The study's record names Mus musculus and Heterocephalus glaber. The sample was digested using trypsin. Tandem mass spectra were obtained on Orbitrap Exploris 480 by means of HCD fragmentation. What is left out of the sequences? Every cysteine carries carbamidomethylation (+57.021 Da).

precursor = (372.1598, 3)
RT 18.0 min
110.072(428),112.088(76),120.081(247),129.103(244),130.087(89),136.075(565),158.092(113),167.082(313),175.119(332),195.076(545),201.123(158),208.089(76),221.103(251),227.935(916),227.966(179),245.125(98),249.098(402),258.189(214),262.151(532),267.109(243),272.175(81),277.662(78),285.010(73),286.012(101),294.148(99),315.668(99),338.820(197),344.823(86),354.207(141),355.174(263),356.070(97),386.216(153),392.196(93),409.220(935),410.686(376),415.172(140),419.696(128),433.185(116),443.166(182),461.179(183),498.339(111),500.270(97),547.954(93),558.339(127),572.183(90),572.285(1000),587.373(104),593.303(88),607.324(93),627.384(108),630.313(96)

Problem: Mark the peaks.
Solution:
175.119  y1 +R
262.151  y2 +S
409.220  y3 +F
572.285  y4 +Y
355.174  y5++ +H
419.696  y6++ +E
158.092  y1-NH3
245.125  y2-NH3
392.196  y3-NH3
249.098  int(EH-H2O)
267.109  int(EH)
110.072  immonium H
112.088  immonium R-NH3
120.081  immonium F
136.075  immonium Y

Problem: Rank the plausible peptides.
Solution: EM(ox)EHYFSR
Reliability: 99%
Competing matches: nothing close

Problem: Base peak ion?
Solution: m/z 572.285, ion y4, the last 4 residues (YFSR), charge 1+.